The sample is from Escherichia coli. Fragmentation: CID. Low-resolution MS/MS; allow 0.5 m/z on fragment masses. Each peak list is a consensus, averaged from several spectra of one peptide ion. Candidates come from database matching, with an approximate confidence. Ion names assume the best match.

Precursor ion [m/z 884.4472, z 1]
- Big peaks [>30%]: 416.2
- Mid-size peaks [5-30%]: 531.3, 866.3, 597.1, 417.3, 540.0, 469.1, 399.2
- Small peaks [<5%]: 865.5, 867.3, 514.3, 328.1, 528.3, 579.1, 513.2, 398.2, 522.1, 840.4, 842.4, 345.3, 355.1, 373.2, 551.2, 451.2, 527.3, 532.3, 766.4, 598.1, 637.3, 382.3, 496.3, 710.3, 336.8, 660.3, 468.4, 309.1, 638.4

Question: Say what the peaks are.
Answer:
416.2: y4
531.3: y5 +D
597.1: b6
866.3: precursor-H2O
417.3: y4 isotope
532.3: y5 isotope
598.1: b6 isotope

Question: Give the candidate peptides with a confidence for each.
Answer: Q(-17.03)IEDAGLR [0.99]

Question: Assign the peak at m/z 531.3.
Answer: m/z 531.3 is due to y5, that is, the last 5 residues (DAGLR), charge 1+.

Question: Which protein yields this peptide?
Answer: CTP synthase (pyrG, P0A7E5), residues 480 to 487.